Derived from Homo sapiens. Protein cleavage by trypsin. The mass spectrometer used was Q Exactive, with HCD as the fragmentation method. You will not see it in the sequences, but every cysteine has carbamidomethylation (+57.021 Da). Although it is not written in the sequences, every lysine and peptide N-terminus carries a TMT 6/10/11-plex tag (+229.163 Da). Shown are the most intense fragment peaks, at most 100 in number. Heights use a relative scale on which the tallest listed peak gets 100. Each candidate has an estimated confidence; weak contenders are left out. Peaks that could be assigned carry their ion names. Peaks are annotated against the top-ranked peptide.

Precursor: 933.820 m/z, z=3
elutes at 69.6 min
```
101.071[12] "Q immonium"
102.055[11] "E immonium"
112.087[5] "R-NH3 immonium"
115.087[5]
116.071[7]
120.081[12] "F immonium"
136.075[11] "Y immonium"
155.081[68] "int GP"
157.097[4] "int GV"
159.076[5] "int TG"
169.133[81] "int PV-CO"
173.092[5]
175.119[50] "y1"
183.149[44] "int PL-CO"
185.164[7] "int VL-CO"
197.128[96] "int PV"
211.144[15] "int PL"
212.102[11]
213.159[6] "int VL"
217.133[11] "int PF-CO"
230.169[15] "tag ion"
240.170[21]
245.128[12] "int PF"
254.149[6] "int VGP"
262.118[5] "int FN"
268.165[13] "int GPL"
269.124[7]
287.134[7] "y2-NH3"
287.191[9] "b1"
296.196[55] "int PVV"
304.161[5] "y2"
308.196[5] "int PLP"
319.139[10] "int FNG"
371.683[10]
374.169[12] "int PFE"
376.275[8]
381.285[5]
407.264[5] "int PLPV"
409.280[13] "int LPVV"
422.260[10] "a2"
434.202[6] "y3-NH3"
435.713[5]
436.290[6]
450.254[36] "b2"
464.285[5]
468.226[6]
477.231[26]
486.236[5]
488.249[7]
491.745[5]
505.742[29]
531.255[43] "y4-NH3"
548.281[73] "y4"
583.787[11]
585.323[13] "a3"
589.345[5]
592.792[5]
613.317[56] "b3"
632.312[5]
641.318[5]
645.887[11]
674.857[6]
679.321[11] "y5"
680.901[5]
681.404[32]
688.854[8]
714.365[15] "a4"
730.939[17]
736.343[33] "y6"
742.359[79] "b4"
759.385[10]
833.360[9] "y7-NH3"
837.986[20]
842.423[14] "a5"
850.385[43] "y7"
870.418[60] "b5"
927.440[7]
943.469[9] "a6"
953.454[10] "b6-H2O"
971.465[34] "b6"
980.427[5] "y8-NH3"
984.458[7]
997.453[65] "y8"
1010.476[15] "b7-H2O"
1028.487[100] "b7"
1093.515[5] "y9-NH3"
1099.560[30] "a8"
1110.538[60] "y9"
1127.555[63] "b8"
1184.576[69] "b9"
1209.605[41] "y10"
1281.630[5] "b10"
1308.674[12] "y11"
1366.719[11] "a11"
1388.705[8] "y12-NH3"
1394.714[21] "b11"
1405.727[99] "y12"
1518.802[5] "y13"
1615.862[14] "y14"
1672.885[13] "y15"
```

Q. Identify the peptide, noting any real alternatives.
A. GYYEQTGVGPLPVVLFNGMPFER (99%)

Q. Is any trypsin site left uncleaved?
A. Missed sites: 0.

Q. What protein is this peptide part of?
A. UDP-glucose:glycoprotein glucosyltransferase 1 (UGGT1, Q9NYU2), residues 621 to 643.

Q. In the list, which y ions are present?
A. y1, y2, y4, y5, y6, y7, y8, y9, y10, y11, y12, y13, y14 and y15.

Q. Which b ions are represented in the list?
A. b1, b2, b3, b4, b5, b6, b7, b8, b9, b10 and b11.